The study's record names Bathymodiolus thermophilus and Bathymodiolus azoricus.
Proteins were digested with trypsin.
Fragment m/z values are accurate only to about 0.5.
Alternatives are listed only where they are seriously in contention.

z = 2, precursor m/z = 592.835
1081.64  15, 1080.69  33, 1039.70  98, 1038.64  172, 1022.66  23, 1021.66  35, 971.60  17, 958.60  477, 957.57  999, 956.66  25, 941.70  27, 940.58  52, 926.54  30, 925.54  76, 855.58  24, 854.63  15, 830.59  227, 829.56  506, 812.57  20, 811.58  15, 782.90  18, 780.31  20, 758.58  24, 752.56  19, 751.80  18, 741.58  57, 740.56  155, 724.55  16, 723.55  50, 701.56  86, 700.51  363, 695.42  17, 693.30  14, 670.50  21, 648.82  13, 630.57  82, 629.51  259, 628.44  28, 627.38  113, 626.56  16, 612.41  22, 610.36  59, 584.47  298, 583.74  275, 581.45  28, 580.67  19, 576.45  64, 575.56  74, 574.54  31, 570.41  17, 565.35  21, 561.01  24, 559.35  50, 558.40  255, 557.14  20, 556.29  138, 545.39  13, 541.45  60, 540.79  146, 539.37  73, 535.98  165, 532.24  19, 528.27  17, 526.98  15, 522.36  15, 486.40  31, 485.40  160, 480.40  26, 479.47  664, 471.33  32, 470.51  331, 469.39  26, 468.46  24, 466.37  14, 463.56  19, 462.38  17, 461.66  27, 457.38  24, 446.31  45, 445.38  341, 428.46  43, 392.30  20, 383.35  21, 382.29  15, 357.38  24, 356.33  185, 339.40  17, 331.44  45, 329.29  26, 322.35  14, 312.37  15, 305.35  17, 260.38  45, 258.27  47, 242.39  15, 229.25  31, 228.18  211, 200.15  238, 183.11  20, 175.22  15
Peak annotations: 260.38 y2 +IK, 331.44 y3 +A, 445.38 y4 +N, 558.40 y5 +I, 629.51 y6 +A, 700.51 y7 +A, 829.56 y8 +E, 957.57 y9 +Q, 479.47 y9 2+, 535.98 y10 2+ +I, 228.18 b2 +NI, 356.33 b3 +Q, 485.40 b4 +E, 556.29 b5 +A, 627.38 b6 +A, 740.56 b7 +I, 925.54 b9 +NA, 1038.64 b10 +I, 541.45 y5-NH3, 612.41 y6-NH3, 812.57 y8-NH3, 940.58 y9-NH3, 470.51 y9-H2O 2+, 539.37 b5-NH3, 610.36 b6-NH3, 1021.66 b10-NH3, 200.15 a2, 457.38 a4, 583.74 precursor-H2O 2+, 357.38 b3 isotope, 446.31 y4 isotope, 486.40 b4 isotope, 557.14 b5 isotope, 559.35 y5 isotope, 628.44 b6 isotope, 630.57 y6 isotope, 701.56 y7 isotope, 741.58 b7 isotope, 830.59 y8 isotope, 926.54 b9 isotope, 941.70 y9-NH3 isotope, 958.60 y9 isotope, 1022.66 b10-NH3 isotope, 1039.70 b10 isotope
Interpretation: NIQEAAINAIK
How sure: high
Could also be: nothing close
Formula: C51H89N15O17
Monoisotopic mass: 1183.6561 Da
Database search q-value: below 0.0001
Measured neutral mass: 1183.655 Da